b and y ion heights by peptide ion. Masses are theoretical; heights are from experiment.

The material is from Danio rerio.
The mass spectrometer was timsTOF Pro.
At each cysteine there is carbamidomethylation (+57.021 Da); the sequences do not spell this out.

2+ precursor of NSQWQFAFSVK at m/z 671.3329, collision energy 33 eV
246.181	15	y2
330.141	96	b3
333.213	92	y3
480.282	57	y4
516.220	61	b4
551.319	83	y5
644.279	25	b5
698.387	83	y6
791.347	19	b6
826.446	86	y7
862.384	5	b7
1012.525	100	y8
1140.584	22	y9

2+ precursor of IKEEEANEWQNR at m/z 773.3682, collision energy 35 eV
242.186	50	b2
289.162	62	y2
371.229	10	b3
417.220	45	y3
500.271	13	b4
603.300	29	y4
629.314	47	b5
732.342	15	y5
846.385	12	y6
917.422	10	y7
943.437	28	b8
1046.465	100	y8
1175.508	12	y9
1304.550	38	y10

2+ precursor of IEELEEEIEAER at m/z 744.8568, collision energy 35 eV
243.134	28	b2
304.162	25	y2
372.177	46	b3
375.199	23	y3
485.261	28	b4
504.241	41	y4
614.303	29	b5
617.325	100	y5
743.346	22	b6
746.368	33	y6
872.388	22	b7
875.411	72	y7
1004.453	96	y8
1117.537	17	y9
1246.580	40	y10
1375.622	15	y11

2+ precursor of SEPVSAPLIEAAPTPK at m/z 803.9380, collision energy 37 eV
217.082	63	b2
244.166	43	y2
314.135	68	b3
345.213	42	y3
413.203	79	b4
442.266	79	y4
500.235	100	b5
513.303	11	y5
571.272	42	b6
584.340	45	y6
668.325	31	b7
713.383	48	y7
781.409	39	b8
826.467	62	y8
939.551	12	y9
1036.604	94	y10
1107.641	48	y11
1165.610	29	b12
1194.673	42	y12

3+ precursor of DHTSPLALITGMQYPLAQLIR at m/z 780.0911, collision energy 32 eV
265.176	15	y4++
405.763	35	y7++
418.219	100	b8++
441.173	18	b4
474.761	46	b9++
487.295	65	y8++
525.285	31	b10++
529.346	11	y4
551.324	42	y9++
553.796	22	b11++
600.383	18	y5
619.316	40	b12++
645.355	34	y11++
651.310	13	b6
683.345	19	b13++
695.879	27	y12++
713.467	27	y6
722.347	11	b7
752.421	23	y13++
764.877	17	b14++
808.963	27	y14++
810.520	45	y7
835.431	27	b8
905.464	15	b17++
948.515	30	b9
949.550	65	y17++
973.583	7	y8
1049.563	21	b10
1101.641	6	y9
1106.584	18	b11
1232.682	10	y10
1237.625	15	b12
1289.703	9	y11
1365.683	18	b13
1390.751	6	y12
1503.835	35	y13
1528.746	16	b14